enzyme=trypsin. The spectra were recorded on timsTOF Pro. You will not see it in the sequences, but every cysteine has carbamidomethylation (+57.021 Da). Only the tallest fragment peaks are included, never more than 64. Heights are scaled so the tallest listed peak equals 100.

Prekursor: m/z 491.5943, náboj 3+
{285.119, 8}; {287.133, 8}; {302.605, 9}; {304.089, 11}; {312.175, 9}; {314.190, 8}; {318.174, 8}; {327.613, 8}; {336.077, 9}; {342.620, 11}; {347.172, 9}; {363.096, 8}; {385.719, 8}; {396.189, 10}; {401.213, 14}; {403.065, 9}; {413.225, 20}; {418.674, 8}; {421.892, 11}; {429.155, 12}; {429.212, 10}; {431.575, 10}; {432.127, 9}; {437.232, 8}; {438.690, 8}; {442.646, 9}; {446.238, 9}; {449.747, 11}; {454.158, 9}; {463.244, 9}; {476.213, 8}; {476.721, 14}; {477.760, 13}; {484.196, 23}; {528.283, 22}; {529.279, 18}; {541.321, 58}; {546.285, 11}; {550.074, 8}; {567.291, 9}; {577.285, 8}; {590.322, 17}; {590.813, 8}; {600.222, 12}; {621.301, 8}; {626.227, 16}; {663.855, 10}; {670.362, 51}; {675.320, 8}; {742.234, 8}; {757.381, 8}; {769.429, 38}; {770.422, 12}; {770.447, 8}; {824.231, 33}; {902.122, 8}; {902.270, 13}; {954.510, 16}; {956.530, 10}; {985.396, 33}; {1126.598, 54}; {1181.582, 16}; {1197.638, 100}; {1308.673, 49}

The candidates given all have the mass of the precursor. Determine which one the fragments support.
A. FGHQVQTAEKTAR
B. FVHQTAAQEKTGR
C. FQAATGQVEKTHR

The answer is FQAATGQVEKTHR, option C. The counts of b and y ions that match are 0 for A, 1 for B and 11 for C.

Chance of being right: 0.99
Matched peaks: 287.133: internal TGQ | 312.175: y2 | 347.172: b3 | 413.225: y3 | 477.760: y8(2+) | 528.283: y9(2+) | 541.321: y4 | 590.322: y11-H2O(2+) | 590.813: y11-NH3(2+) | 670.362: y5 | 769.429: y6 | 954.510: y8 | 1126.598: y10 | 1197.638: y11 | 1308.673: y12-NH3